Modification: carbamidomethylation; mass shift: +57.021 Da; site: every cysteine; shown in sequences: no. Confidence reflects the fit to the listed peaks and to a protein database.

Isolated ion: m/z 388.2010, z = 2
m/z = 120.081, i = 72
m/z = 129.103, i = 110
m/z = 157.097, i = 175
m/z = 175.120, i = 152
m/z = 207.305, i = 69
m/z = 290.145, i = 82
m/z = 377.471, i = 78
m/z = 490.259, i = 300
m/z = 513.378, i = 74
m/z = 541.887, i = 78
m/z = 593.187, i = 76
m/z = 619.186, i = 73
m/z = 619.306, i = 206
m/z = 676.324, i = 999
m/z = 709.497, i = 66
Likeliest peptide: VGESLDR (0.99)
Modified residues: none | Elemental formula: C31H54N10O13 | Theoretical neutral mass: 774.3872 Da | Error: +0.3 ppm | Explained intensity: 78% | Backbone bonds with an ion: 5 of 6 | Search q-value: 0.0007 | Order not shown by the fragments: S4-L5
What each peak is: 129.103 [a2]; 157.097 [b2]; 175.120 [y1]; 290.145 [y2]; 490.259 [y4]; 619.306 [y5]; 676.324 [y6]

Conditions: Organisms in this study: Escherichia coli and Saccharomyces cerevisiae. Sample details: material: recombinant Trx-Pol32 RBM (aa 248-264) fusion protein expressed in E. coli; treatment: in vitro kinase reaction with TAP-tagged Rim11. For digestion, trypsin was used. Instrument: Orbitrap Exploris 480; fragmentation: HCD.